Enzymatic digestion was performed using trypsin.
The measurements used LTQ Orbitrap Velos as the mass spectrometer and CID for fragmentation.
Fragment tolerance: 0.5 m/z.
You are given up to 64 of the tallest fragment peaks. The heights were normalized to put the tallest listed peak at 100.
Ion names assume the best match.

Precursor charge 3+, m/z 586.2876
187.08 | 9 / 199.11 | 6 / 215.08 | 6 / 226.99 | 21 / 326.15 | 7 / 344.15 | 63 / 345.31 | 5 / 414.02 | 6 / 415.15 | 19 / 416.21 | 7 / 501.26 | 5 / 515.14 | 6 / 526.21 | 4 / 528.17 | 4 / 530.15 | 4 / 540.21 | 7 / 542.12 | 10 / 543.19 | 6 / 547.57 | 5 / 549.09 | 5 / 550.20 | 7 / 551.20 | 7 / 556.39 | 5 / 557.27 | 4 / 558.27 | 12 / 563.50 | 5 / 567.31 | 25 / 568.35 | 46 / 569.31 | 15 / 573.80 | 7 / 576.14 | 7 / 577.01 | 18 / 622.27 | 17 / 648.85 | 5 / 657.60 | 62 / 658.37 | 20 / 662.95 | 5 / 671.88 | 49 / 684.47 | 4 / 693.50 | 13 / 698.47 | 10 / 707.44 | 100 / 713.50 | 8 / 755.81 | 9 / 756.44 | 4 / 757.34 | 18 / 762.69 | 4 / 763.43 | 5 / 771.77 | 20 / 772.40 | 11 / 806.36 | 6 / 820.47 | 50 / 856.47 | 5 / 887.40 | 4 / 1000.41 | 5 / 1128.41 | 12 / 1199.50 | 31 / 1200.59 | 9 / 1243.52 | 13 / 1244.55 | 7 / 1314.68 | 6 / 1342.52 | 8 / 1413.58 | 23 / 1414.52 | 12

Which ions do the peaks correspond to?
344.15	y3
415.15	y4
757.34	y7
1199.50	y11
771.77	y14++
215.08	b2
558.27	b5
887.40	b8
1000.41	b9
1128.41	b10
1243.52	b11
622.27	b11++
1342.52	b12
671.88	b12++
1413.58	b13
707.44	b13++
755.81	b14++
820.47	b15++
326.15	y3-H2O
540.21	b5-H2O
662.95	b12-H2O++
698.47	b13-H2O++
187.08	a2
530.15	a5
416.21	y4 M+1
1200.59	y11 M+1
1244.55	b11 M+1
1414.52	b13 M+1

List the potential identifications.
1. DVDDLVDDIKDVAPEV 0.99